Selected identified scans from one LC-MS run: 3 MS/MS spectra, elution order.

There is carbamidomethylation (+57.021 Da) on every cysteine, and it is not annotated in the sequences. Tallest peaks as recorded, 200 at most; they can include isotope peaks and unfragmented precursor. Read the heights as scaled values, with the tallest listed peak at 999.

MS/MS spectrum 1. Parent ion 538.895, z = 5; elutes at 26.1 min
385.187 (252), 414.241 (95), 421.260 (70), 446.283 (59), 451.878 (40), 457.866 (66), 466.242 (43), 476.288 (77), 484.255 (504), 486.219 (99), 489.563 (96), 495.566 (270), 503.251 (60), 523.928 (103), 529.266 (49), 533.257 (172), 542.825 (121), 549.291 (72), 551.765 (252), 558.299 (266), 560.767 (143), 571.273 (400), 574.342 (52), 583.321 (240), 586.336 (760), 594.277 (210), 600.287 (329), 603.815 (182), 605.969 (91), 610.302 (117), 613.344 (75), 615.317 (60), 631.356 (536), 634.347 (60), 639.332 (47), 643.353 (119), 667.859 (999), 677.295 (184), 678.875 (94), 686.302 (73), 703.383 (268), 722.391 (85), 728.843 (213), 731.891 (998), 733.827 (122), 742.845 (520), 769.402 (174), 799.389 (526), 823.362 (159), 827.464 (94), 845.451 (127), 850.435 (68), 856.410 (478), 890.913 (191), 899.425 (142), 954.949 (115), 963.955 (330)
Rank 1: AKHYLSLTSGGLGAYSDSRGLPGVRK
Probability: 0.90
Also possible: none in contention
Chemical formula: C118H192N36O36; Monoisotopic mass: 2689.4300 Da; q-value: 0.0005
Fragment assignments:
* 542.825 = y10 2+
* 586.336 = y11 2+ +S
* 667.859 = y12 2+ +Y
* 703.383 = y13 2+ +A
* 731.891 = y14 2+ +G
* 845.451 = y17 2+ +GGL
* 613.344 = b5
* 558.299 = b11 2+
* 643.353 = b13 2+ +LG
* 678.875 = b14 2+ +A
* 476.288 = y9-H2O 2+
* 549.291 = b11-H2O 2+
* 634.347 = b13-H2O 2+

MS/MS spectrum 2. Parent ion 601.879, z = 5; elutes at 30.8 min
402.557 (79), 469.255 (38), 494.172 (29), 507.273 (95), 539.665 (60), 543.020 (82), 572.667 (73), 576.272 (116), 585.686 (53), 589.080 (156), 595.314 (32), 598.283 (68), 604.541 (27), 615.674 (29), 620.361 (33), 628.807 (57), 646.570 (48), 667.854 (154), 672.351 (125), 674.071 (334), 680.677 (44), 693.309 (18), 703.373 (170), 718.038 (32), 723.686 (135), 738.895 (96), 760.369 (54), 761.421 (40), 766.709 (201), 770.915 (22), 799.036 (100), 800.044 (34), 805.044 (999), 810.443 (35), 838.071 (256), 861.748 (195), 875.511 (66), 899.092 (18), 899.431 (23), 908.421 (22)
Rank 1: M[+15.9949]M[+15.9949]QAVDEERYDEAAEWRDKLGQFR
Probability: 0.99
Also possible: none in contention
Chemical formula: C127H193N37O44S2; Monoisotopic mass: 3004.3444 Da; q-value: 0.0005
Fragment assignments:
* 507.273 = y4
* 620.361 = y5 +L
* 402.557 = y9 3+
* 667.854 = y10 2+ +E
* 703.373 = y11 2+ +A
* 469.255 = y11 3+
* 738.895 = y12 2+ +A
* 680.677 = y16 3+
* 723.686 = y17 3+ +E
* 766.709 = y18 3+ +E
* 805.044 = y19 3+ +D
* 838.071 = y20 3+ +V
* 861.748 = y21 3+ +A
* 494.172 = b4
* 589.080 = parent-CH4SO 5+
* 598.283 = parent-H2O 5+

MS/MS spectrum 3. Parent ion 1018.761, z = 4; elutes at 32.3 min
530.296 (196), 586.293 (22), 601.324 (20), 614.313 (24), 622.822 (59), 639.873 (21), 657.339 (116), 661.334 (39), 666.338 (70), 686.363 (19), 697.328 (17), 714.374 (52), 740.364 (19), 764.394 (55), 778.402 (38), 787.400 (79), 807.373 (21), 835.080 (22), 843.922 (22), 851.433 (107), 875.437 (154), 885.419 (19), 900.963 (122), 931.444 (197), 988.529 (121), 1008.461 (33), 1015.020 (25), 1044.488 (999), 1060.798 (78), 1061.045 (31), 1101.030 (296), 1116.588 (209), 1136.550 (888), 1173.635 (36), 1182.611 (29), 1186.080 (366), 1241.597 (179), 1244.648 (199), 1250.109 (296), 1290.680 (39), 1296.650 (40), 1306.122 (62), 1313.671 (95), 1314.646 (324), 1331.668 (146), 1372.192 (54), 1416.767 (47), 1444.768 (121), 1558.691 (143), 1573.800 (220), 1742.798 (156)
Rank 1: NAQYRLELQQSLEQVALPEPRDQKGGDEDYAPGTQK
Probability: 0.90
Also possible: none in contention
Chemical formula: C174H275N51O62; Monoisotopic mass: 4070.9934 Da; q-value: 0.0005
Fragment assignments:
* 530.296 = y5
* 601.324 = y6 +A
* 764.394 = y7 +Y
* 1008.461 = y9 +ED
* 931.444 = y17 2+
* 1044.488 = y19 2+ +PE
* 1101.030 = y20 2+ +L
* 1136.550 = y21 2+ +A
* 1186.080 = y22 2+ +V
* 1250.109 = y23 2+ +Q
* 1314.646 = y24 2+ +E
* 875.437 = b7
* 988.529 = b8 +L
* 1116.588 = b9 +Q
* 1244.648 = b10 +Q
* 622.822 = b10 2+
* 1331.668 = b11 +S
* 666.338 = b11 2+
* 1444.768 = b12 +L
* 1573.800 = b13 +E
* 787.400 = b13 2+
* 851.433 = b14 2+ +Q
* 900.963 = b15 2+ +V
* 1241.597 = y23-NH3 2+
* 1306.122 = y24-NH3 2+
* 614.313 = b10-NH3 2+
* 1313.671 = b11-H2O
* 657.339 = b11-H2O 2+
* 714.374 = b12-NH3 2+
* 778.402 = b13-H2O 2+
* 1416.767 = a12

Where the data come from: The sample analysed here came from Arabidopsis thaliana. The enzyme used for digestion was trypsin. The experiment used Q Exactive as its mass spectrometer.